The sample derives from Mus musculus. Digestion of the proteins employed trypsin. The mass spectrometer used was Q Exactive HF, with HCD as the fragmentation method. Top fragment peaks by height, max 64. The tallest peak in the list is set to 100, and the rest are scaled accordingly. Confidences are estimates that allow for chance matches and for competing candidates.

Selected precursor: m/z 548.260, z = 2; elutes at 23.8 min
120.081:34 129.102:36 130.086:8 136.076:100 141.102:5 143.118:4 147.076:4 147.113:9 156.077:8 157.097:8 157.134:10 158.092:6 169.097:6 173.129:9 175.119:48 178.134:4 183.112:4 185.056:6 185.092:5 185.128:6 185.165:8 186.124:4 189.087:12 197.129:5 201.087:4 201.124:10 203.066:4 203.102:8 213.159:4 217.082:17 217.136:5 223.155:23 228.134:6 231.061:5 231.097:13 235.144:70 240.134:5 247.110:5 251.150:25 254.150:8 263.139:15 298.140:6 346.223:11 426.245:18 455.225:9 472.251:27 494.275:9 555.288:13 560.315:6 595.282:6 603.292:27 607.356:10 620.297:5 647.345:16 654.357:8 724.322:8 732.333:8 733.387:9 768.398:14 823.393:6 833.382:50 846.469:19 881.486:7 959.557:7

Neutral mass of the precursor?
It is 1094.505 Da, since (m/z − 1.00728) × 2 gives that value.

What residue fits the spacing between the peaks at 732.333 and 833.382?
Gap: 101.049 | Match: threonine (T) | Residue mass: 101.048

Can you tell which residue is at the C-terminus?
Arginine (R)

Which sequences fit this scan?
YVTEMPAER
P(correct): 99%
Not ruled out: none found

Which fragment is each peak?
imm(Y) (136.076), PA-CO internal (141.102), y1-NH3 (158.092), PA internal (169.097), VT-CO internal (173.129), y1 (175.119), VT-H2O internal (183.112), AE internal (201.087), VT internal (201.124), TE-CO internal (203.102), TE internal (231.097), a2 (235.144), b2 (263.139), PAE internal (298.140), y4-NH3 (455.225), y4 (472.251), y5 (603.292), y6 (732.333), y7 (833.382)

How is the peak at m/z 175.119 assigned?
Assignment for m/z 175.119: y1, i.e. the last residue (R), charge 1+.

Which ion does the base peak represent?
The peak at m/z 136.076 is the ion imm(Y), which here means the immonium ion of tyrosine.

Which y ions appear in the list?
y1, y4, y5, y6 and y7.